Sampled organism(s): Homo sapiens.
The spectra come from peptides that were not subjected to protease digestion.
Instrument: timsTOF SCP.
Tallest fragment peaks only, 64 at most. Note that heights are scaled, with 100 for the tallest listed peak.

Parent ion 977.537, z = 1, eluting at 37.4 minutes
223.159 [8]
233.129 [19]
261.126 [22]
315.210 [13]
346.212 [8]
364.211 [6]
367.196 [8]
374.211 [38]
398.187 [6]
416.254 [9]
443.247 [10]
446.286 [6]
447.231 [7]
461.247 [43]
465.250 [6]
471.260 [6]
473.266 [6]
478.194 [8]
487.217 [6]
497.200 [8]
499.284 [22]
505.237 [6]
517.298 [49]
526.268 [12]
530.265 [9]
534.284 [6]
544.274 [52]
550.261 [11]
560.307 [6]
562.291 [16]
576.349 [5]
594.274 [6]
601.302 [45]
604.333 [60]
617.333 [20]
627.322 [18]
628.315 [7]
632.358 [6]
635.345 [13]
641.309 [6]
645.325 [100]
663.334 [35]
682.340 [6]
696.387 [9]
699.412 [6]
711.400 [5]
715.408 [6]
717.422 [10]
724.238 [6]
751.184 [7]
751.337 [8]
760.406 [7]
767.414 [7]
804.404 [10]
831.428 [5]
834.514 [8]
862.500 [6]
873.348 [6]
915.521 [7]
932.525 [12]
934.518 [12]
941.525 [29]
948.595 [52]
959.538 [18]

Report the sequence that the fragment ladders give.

The 1+ precursor at m/z 977.537 corresponds to a neutral mass of 976.530 Da.

y ladder, starting at 19.018 for water plus a proton, read from the C-terminus:
y 315.210: +296.192 = a gap that this step does not resolve
y 416.254: +101.044 = T
y 517.298: +101.044 = T
y 604.333: +87.035 = S
y 717.422: +113.089 = L/I
Subtract the last y ion from the whole peptide (MH+): 260.12 = a gap (could be L/I + M(+15.99), or P + Y, in either order)

The b series is read from the N-terminus and starts from a proton (1.007):
b2 261.126: +260.119 = a gap (could be L/I + M(+15.99), or P + Y, in either order)
b3 374.211: +113.085 = L/I
b4 461.247: +87.036 = S
b5 562.291: +101.044 = T
b6 663.334: +101.043 = T
b7 760.406: +97.072 = P
b8 831.428: +71.022 = A
Delta mass, final b ion to full peptide (MH+ minus water): 128.10 = K

These singly charged ions give only part of the sequence: [260.119 Da]LSTTPAK. I and L are not distinguished.

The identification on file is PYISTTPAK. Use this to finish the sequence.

260.119 = PY (calculated 260.116)
The peptide's calculated mass is 976.523 Da.

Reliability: 99%
Peaks accounted for:
  645.325 b(6)-H2O
  604.333 y(6)
  544.274 b(5)-H2O
  517.298 y(5)
  461.247 b(4)
  374.211 b(3)
  663.334 b(6)
  499.284 y(5)-H2O
  261.126 b(2)
  233.129 a(2)
  959.538 prec-H2O
  562.291 b(5)
  315.210 y(3)
  635.345 a(6)
  717.422 y(7)
  443.247 b(4)-H2O
  416.254 y(4)
  346.212 a(3)
  760.406 b(7)
  862.500 y(8)-H2O
  699.412 y(7)-H2O
  831.428 b(8)